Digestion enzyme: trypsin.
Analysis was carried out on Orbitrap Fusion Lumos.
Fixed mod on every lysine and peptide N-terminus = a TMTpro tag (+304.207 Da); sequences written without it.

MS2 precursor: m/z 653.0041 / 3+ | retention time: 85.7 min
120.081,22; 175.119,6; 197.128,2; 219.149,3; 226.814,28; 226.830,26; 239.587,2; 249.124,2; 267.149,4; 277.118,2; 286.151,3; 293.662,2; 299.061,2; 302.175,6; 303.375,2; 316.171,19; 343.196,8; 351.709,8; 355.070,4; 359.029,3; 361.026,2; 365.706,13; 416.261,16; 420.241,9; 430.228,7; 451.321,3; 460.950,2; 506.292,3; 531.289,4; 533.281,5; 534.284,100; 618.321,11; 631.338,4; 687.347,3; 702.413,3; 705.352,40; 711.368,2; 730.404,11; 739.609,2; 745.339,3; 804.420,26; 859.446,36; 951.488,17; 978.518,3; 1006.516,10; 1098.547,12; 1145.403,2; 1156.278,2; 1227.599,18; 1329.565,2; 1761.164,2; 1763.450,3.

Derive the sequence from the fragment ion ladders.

Precursor: m/z 653.0041; charge: 3+; neutral mass: 1955.990 Da.

y series, reading in from the C-terminus, initial value water plus a proton (19.018):
y1 175.119: +156.101 = R
y3 416.261: +241.142 = a mass that would fit L/I + Q
y4 531.289: +115.028 = D
y5 618.321: +87.032 = S
y6 705.352: +87.031 = S
y7 804.420: +99.068 = V
y8 951.488: +147.068 = F
y9 1098.547: +147.059 = F
y10 1227.599: +129.052 = E
Intact peptide (MH+) less the final y ion: 729.40 = an unresolved gap

b ions read from the N-terminal end; the starting point is a proton (1.007):
b1 420.241: +419.234 = D with the terminal +304.21
b2 534.284: +114.043 = N
b3 631.338: +97.054 = P
b4 730.404: +99.066 = V
b5 859.446: +129.042 = E
b6 1006.516: +147.070 = F

That gives DNPVEFFVSSD[gap 241.142]R; these steps do not settle the rest.

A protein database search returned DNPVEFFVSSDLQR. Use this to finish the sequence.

LQ weighs 241.143, for the gap of 241.142.
The peptide's calculated mass is 1955.991 Da.

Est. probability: 0.99
Ions assigned:
- 120.081: imm. F
- 175.119: y1
- 197.128: int(PV)
- 249.124: int(EF-CO)
- 277.118: int(EF)
- 286.151: y2-NH3
- 416.261: y3
- 420.241: b1
- 506.292: a2
- 531.289: y4
- 534.284: b2
- 618.321: y5
- 631.338: b3
- 687.347: y6-H2O
- 702.413: a4
- 705.352: y6
- 730.404: b4
- 804.420: y7
- 859.446: b5
- 951.488: y8
- 978.518: a6
- 1006.516: b6
- 1098.547: y9
- 1227.599: y10